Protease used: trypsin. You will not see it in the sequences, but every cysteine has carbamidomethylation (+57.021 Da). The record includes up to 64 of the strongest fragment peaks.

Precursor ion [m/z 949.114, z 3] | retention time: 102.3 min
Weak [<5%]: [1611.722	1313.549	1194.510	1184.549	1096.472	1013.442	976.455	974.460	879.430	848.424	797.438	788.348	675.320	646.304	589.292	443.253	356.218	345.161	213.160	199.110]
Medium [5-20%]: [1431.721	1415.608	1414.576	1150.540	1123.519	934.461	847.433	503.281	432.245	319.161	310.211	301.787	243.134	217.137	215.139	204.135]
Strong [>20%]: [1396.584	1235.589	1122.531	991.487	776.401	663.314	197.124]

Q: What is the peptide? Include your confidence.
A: ELLSSYGFDGDETPVIMGSALCALDGK
Match confidence: firm, 99%

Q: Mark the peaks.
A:
m/z 991.487: y10
m/z 1122.531: y11
m/z 776.401: y7
m/z 1235.589: y12
m/z 663.314: y6
m/z 1396.584: b13-H2O
m/z 934.461: y9
m/z 319.161: y3
m/z 847.433: y8
m/z 1431.721: y14
m/z 204.135: y2
m/z 503.281: y5
m/z 432.245: y4
m/z 1414.576: b13
m/z 310.211: int PVI
m/z 243.134: b2
m/z 215.139: a2
m/z 1313.549: b12
m/z 879.430: b8-H2O
m/z 345.161: int ALC
m/z 356.218: b3
m/z 974.460: y10-NH3
m/z 443.253: b4
m/z 213.160: int VI

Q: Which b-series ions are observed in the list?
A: b2, b3, b4, b12 and b13.

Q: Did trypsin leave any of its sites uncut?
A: No site was missed.